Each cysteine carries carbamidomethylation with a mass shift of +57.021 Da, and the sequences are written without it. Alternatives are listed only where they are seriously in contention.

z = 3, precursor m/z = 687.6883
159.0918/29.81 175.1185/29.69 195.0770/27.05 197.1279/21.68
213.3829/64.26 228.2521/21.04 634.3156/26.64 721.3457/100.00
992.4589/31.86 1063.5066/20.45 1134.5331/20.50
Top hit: LTAADLASALAAGDVSSAEATR (90%)
Precursor mass error: +2.2 ppm
Bonds covered: 6 of 21
Measured neutral mass: 2060.043 Da
Order not shown by the fragments: L1-L10, G13-V15, S17-T21
Annotated peaks:
y1: 175.1185
b2-H2O: 197.1279
y6: 634.3156
y7: 721.3457
y10: 992.4589
y11: 1063.5066
y12: 1134.5331

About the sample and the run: Source species: Microbacterium sp. LEw-1055. Proteolysis: trypsin. Spectra from Q Exactive HF.